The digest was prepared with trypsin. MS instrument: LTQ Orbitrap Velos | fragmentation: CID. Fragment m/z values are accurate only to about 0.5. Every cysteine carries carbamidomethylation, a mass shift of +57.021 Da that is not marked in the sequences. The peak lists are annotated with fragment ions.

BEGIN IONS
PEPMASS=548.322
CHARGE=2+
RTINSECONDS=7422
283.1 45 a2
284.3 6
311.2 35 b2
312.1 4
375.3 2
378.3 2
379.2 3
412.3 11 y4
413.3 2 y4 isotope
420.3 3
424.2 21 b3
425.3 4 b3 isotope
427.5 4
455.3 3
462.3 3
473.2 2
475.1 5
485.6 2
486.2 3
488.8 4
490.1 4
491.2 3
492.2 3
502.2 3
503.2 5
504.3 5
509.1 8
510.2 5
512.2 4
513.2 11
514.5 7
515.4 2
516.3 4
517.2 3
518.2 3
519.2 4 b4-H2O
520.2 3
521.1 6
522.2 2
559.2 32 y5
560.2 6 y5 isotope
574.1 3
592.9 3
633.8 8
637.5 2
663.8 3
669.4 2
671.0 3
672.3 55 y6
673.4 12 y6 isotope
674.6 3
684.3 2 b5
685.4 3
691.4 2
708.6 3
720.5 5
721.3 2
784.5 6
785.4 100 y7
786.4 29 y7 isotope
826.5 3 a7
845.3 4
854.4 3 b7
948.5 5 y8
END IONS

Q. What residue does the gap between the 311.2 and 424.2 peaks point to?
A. The two peaks differ by 113.0; this matches leucine or isoleucine (L/I), residue mass 113.1.

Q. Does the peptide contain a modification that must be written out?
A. Yes: a heavy SILAC label on K9.

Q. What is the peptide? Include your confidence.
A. FYLLFGISK[+8.0142] (99%)

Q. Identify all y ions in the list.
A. y4, y5, y6, y7 and y8.